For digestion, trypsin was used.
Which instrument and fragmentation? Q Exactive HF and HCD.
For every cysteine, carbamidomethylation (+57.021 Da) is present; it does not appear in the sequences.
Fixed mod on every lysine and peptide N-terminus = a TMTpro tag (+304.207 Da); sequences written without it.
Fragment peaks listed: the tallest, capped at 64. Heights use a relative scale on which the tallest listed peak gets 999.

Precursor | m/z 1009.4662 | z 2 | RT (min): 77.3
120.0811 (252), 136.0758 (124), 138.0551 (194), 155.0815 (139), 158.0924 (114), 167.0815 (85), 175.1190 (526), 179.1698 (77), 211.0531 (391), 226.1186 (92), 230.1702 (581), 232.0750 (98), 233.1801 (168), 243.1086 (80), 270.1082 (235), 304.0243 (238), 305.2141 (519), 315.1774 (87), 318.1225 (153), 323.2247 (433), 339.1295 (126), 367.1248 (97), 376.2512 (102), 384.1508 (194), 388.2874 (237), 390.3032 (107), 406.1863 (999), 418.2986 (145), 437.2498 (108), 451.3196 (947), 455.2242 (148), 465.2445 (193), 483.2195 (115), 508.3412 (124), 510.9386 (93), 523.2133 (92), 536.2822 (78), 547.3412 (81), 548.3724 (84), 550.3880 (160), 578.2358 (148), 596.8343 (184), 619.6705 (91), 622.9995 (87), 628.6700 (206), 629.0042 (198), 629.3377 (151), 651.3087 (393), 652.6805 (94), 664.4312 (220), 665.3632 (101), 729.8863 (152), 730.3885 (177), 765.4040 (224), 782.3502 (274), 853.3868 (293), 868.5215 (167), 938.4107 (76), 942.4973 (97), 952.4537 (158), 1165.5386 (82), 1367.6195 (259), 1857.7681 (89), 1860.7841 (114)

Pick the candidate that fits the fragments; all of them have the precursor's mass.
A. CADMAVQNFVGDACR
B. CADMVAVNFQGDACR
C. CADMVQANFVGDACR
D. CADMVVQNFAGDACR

Answer: A

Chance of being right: 0.99
Ion assignments: 175.1190 (y1), 406.1863 (y3), 578.2358 (y5), 938.4107 (y8), 1165.5386 (y10), 1367.6195 (y12), 465.2445 (b1), 536.2822 (b2), 651.3087 (b3), 782.3502 (b4), 853.3868 (b5), 952.4537 (b6), 158.0924 (y1-NH3), 318.1225 (y2-NH3), 437.2498 (a1), 120.0811 (immonium F), 305.2141 (intact tag)